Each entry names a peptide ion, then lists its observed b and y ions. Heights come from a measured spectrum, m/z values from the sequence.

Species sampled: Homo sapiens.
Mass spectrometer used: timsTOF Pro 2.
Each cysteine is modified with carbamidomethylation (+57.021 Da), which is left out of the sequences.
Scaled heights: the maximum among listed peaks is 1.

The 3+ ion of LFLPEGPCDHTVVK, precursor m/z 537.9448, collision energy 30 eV
m/z 246.181 (0.550) (y2)
m/z 261.160 (0.809) (b2)
m/z 345.250 (0.401) (y3)
m/z 446.297 (0.160) (y4)
m/z 478.237 (0.542) (y8²⁺)
m/z 506.748 (0.527) (y9²⁺)
m/z 571.269 (0.279) (y10²⁺)
m/z 583.356 (0.408) (y5)
m/z 619.795 (1.000) (y11²⁺)
m/z 634.292 (0.233) (b11²⁺)
m/z 676.337 (0.351) (y12²⁺)
m/z 698.383 (0.290) (y6)
m/z 858.414 (0.252) (y7)
m/z 955.467 (0.229) (y8)
m/z 1012.488 (0.592) (y9)
m/z 1141.531 (0.344) (y10)
m/z 1238.583 (0.229) (y11)

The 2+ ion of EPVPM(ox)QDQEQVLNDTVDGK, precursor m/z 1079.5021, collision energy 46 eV
m/z 319.161 (1.000) (y3)
m/z 519.277 (0.573) (y5)
m/z 634.304 (0.827) (y6)
m/z 748.347 (0.191) (y7)
m/z 813.345 (0.627) (b7)
m/z 861.431 (0.791) (y8)
m/z 1088.558 (0.691) (y10)
m/z 1345.659 (0.700) (y12)
m/z 1410.657 (0.173) (b12)

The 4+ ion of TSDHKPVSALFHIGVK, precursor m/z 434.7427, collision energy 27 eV
m/z 303.203 (0.361) (y3)
m/z 416.287 (0.815) (y4)
m/z 553.346 (0.344) (y5)
m/z 569.268 (0.555) (b5)
m/z 666.321 (0.546) (b6)
m/z 700.414 (0.647) (y6)
m/z 813.498 (0.428) (y7)
m/z 971.567 (1.000) (y9)
m/z 1070.636 (0.361) (y10)